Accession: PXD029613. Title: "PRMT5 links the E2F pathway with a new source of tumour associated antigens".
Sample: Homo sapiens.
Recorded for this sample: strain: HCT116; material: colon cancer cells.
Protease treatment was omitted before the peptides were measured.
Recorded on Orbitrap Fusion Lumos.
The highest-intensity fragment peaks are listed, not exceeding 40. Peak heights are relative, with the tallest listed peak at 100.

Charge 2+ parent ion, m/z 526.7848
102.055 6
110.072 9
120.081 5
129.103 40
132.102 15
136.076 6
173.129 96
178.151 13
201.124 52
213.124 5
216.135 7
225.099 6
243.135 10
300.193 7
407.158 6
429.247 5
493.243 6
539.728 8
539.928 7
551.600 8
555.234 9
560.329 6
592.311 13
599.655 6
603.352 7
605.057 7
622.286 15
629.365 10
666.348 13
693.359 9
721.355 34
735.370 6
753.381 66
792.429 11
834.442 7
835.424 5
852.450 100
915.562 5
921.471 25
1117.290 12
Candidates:
#1 SLVSKNYEI - 99%
Error: +0.1 ppm | Matched intensity: 67% | Cleavages seen: 6 of 8 | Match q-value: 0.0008 | Source protein: Pre-mRNA-splicing factor SPF27 (BCAS2, O75934) | Organism: Homo sapiens | Measured neutral mass: 1051.555 Da | Residues the ladder does not order: S1-L2, K5-N6
Matched peaks:
852.450 y7
173.129 a2
753.381 y6
201.124 b2
921.471 b8
132.102 y1
666.348 y5
792.429 b7
629.365 b6
243.135 y2-H2O
300.193 b3
216.135 internal SK
834.442 y7-H2O
136.076 Y immonium
407.158 internal NYE
493.243 internal SKNY
735.370 y6-H2O
102.055 E immonium
429.247 internal VSKN
835.424 y7-NH3